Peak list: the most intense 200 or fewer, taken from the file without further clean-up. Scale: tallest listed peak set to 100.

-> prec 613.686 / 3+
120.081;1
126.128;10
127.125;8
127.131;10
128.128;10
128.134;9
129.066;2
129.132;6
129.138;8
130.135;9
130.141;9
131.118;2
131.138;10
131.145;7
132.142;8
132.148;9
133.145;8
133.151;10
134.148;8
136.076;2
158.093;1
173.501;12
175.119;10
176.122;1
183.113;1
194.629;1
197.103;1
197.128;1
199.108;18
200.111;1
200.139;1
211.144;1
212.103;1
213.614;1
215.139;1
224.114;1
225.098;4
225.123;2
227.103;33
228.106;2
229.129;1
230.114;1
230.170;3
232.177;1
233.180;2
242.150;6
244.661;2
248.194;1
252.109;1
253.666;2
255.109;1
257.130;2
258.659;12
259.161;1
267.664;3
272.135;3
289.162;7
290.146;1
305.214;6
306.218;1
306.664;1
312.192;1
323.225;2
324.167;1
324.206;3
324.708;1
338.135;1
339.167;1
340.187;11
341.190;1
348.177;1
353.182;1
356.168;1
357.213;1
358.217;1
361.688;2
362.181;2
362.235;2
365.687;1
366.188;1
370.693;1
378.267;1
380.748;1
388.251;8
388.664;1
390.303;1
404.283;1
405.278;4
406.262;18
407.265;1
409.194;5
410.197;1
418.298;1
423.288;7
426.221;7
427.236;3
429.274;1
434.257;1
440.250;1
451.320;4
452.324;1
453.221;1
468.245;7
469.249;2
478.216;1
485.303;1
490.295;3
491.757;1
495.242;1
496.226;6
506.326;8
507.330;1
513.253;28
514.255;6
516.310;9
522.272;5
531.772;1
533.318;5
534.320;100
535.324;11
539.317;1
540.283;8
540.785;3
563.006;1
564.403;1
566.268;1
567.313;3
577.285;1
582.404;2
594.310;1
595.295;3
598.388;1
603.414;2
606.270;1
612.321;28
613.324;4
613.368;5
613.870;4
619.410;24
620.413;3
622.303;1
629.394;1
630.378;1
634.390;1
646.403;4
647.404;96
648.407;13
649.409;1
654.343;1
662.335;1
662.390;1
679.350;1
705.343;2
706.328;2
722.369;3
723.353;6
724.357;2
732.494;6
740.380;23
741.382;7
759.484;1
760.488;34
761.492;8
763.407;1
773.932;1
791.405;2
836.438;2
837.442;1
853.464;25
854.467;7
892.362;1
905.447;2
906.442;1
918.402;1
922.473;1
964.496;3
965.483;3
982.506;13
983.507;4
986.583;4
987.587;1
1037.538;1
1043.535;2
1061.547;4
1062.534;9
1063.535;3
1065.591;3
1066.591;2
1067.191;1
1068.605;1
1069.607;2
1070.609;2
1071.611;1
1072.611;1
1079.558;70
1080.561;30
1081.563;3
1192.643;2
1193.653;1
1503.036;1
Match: [+304.2071]-TQLLPELQVSHNR
Conf.: secure, 99%
Modified residues: a TMTpro tag on the N-terminus
Molecular formula: C74[13C]7H136N22[15N]2O24
Theoretical neutral mass: 1838.0335 Da
Matched intensity: 81%
Bonds covered: 12 of 12
Neutral mass: 1838.036 Da
Fragment matches:
reporter ion	126.128
reporter ion	127.125
reporter ion	127.131
reporter ion	128.128
reporter ion	128.134
reporter ion	129.132
reporter ion	129.138
reporter ion	130.135
reporter ion	130.141
reporter ion	131.138
reporter ion	131.145
reporter ion	132.142
reporter ion	132.148
reporter ion	133.145
reporter ion	133.151
reporter ion	134.148
y1-NH3	158.093
y1	175.119
y1 M+1	176.122
internal SH-CO	197.103
internal PE-CO	199.108
internal PE-CO M+1	200.111
internal LP	211.144
y3++	213.614
internal HN-CO	224.114
internal SH	225.098
internal PE	227.103
internal PE M+1	228.106
internal QL	242.150
internal HN	252.109
y4++	257.130
y2-NH3	272.135
y2	289.162
intact tag	305.214
intact tag M+1	306.218
y5++	306.664
internal VSH	324.167
internal LPE	340.187
internal LPE M+1	341.190
y6-H2O++	361.688
y6-NH3++	362.181
y6++	370.693
a1	378.267
b1	406.262
b1 M+1	407.265
y3-NH3	409.194
y3-NH3 M+1	410.197
y3	426.221
y7++	427.236
internal PELQ	468.245
internal PELQ M+1	469.249
y8++	491.757
y4-H2O	495.242
y4-NH3	496.226
a2	506.326
a2 M+1	507.330
y4	513.253
y4 M+1	514.255
b2-H2O	516.310
y9-NH3++	531.772
b2	534.320
b2 M+1	535.324
y9++	540.283
y9++ M+1	540.785
internal PELQV	567.313
y5-H2O	594.310
y5-NH3	595.295
a3	619.410
a3 M+1	620.413
b3-H2O	629.394
b3-NH3	630.378
b3	647.404
b3 M+1	648.407
b3 M+2	649.409
internal PELQVS	654.343
y6-H2O	722.369
y6-NH3	723.353
y6-NH3 M+1	724.357
a4	732.494
y6	740.380
y6 M+1	741.382
b4	760.488
b4 M+1	761.492
y7-NH3	836.438
y7-NH3 M+1	837.442
y7	853.464
y7 M+1	854.467
y8-H2O	964.496
y8-NH3	965.483
y8	982.506
y8 M+1	983.507
b6	986.583
b6 M+1	987.587
y9-H2O	1061.547
y9-NH3	1062.534
y9-NH3 M+1	1063.535
y9	1079.558
y9 M+1	1080.561
y9 M+2	1081.563
y10	1192.643
y10 M+1	1193.653

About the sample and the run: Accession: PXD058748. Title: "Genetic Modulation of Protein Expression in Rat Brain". The specimen is from Rattus norvegicus. Conditions of this sample: material: whole brain. Protease used: trypsin. Acquired on Orbitrap Fusion with HCD.